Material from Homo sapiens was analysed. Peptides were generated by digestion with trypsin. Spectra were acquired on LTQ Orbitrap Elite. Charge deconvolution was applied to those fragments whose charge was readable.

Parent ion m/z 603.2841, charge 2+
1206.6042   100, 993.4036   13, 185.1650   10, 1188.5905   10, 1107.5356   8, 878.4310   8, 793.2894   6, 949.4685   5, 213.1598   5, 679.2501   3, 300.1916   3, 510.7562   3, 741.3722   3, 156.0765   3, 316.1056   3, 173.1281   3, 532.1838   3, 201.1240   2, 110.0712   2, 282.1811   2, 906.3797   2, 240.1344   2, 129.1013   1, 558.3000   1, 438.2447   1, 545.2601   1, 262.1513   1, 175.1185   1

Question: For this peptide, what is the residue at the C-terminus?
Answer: Histidine, i.e. H.

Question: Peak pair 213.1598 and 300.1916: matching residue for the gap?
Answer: The two peaks differ by 87.0318; this matches serine (S), residue mass 87.0320.

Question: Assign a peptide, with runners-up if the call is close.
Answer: VLSLNFSEC(cam)H (99%)

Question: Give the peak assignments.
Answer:
* 993.4036 = y8
* 185.1650 = a2
* 793.2894 = y6
* 213.1598 = b2
* 679.2501 = y5
* 300.1916 = b3
* 156.0765 = y1
* 316.1056 = y2
* 532.1838 = y4
* 110.0712 = immonium H
* 282.1811 = b3-H2O
* 906.3797 = y7

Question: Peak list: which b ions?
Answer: b2 and b3.

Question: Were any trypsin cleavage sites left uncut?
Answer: No.